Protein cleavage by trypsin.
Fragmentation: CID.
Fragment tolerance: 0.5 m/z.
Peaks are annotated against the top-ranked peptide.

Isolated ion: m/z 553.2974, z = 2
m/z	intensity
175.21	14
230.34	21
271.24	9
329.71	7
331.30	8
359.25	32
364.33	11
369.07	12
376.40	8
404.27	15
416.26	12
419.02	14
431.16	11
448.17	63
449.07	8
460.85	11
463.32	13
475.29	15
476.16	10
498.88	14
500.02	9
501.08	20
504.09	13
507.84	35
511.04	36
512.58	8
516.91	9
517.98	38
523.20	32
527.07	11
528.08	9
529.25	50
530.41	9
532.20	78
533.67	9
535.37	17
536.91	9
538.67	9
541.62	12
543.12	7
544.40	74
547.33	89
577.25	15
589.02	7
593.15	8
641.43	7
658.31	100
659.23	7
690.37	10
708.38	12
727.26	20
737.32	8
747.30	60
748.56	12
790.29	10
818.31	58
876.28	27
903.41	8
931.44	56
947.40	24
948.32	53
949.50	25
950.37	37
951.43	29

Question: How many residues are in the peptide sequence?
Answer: Residues: 7.

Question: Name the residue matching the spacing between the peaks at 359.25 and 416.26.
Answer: Here the gap is 57.01, a match for glycine (G) with its residue mass of 57.02.

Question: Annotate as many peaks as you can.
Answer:
175.21: y1
331.30: a1
359.25: b1
416.26: b2
431.16: y3-NH3
448.17: y3
449.07: y3 13C
529.25: b3
530.41: b3 13C
544.40: parent-H2O++
577.25: y4
658.31: b4
659.23: b4 13C
690.37: y5
747.30: y6
818.31: b5
903.41: a6
931.44: b6

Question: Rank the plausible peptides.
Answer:
1) (tmt)-EGLEC(cam)LR (99%)

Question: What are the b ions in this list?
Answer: b1, b2, b3, b4, b5 and b6.